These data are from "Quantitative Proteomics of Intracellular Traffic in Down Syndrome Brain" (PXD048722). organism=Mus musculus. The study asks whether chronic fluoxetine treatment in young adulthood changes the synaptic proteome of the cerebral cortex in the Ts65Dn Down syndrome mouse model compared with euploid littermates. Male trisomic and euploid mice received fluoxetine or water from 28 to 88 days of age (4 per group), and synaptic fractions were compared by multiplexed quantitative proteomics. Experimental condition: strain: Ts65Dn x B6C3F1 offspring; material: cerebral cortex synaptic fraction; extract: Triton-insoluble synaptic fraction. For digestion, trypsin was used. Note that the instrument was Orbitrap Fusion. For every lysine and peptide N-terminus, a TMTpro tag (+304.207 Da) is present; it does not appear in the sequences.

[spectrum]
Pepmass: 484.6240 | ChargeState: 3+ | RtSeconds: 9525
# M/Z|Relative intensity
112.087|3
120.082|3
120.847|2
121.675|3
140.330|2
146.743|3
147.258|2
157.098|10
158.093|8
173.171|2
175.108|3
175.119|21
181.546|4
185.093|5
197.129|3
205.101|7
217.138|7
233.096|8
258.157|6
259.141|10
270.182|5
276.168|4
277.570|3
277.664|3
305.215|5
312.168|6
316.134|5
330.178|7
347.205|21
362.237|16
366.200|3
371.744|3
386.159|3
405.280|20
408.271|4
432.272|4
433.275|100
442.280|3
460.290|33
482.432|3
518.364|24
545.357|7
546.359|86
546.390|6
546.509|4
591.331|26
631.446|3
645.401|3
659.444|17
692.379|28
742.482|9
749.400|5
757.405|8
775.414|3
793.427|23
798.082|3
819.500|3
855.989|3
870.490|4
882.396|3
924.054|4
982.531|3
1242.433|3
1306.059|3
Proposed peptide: GAILTTMLATR 99%
PTMs: only the fixed ones
Molecular formula: C57[13C]7H115N15[15N]2O18S
Calculated mass: 1450.8502 Da
Share of listed intensity explained: 76%
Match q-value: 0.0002
Residues the ladder does not order: none
Fragment assignments:
175.119 → y1
276.168 → y2
347.205 → y3
460.290 → y4
591.331 → y5
692.379 → y6
793.427 → y7
362.237 → b1
433.275 → b2
546.359 → b3
659.444 → b4
158.093 → y1-NH3
258.157 → y2-H2O
259.141 → y2-NH3
330.178 → y3-NH3
442.280 → y4-H2O
775.414 → y7-H2O
742.482 → b5-H2O
405.280 → a2
518.364 → a3
631.446 → a4
205.101 → internal-TM-CO
233.096 → internal-TM
112.087 → imm R-NH3
305.215 → intact tag